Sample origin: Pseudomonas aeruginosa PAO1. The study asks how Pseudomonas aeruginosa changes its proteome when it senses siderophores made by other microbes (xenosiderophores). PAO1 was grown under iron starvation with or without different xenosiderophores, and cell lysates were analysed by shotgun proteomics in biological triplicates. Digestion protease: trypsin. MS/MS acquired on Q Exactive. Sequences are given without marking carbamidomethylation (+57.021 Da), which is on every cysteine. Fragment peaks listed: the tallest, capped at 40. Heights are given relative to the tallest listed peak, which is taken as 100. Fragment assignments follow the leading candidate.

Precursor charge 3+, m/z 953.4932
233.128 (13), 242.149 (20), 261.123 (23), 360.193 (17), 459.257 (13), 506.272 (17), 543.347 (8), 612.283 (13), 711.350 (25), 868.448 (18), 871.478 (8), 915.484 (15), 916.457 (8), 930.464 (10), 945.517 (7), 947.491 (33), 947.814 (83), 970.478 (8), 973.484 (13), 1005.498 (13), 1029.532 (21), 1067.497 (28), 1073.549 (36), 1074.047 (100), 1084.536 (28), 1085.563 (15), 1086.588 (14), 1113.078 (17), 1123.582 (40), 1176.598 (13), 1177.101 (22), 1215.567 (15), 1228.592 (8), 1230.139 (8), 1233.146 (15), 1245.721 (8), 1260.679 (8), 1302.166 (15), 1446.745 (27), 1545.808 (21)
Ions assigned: 930.464 [b16++]; 947.491 [p-H2O+++]; 947.814 [p-NH3+++]; 1005.498 [y18++]; 1176.598 [y21++]; 1177.101 [y21++ M+1]; 1233.146 [y22++]
Matches: {"QQHLQTLADSEAHRPFDLESGPLLR": "tentative"}
Neutral mass: 2857.458 Da